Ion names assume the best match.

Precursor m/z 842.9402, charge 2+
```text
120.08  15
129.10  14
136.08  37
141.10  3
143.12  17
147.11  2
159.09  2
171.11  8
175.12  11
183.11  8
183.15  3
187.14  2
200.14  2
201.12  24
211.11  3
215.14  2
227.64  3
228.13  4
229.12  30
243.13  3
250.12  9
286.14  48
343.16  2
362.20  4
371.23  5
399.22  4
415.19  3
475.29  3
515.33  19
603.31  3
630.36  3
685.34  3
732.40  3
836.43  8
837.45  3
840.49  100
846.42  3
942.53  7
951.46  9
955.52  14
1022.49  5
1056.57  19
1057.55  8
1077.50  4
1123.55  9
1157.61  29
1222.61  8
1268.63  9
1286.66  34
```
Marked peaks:
int LG-CO 143.12
int LG 171.11
y1 175.12
int NL-CO 200.14
a2 201.12
b2-H2O 211.11
int IE-CO 215.14
int NL 228.13
b2 229.12
int IE 243.13
b3 286.14
int LDN 343.16
a4 371.23
b4 399.22
y4 515.33
y5 630.36
y7 840.49
y8 955.52
y9 1056.57
y10 1157.61
y11-H2O 1268.63
y11 1286.66
Proposed sequence: DLGIETTDPLDNLLR [very strong]
PTMs: none
Error: -1.2 ppm
Share of listed intensity explained: 68%
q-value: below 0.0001
Neutral mass: 1683.866 Da

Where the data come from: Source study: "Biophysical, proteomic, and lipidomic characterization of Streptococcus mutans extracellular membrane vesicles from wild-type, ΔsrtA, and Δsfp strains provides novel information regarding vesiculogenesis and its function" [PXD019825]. The sample derives from Streptococcus mutans serotype C. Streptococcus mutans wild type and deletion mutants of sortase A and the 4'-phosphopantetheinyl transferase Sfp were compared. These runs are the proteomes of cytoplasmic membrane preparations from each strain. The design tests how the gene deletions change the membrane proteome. Sample details: material: cytoplasmic membrane; medium: Terleckyj defined medium; genotype: srtA deletion. Proteins were subjected to digestion with trypsin. Mass spectrometer: Q Exactive HF.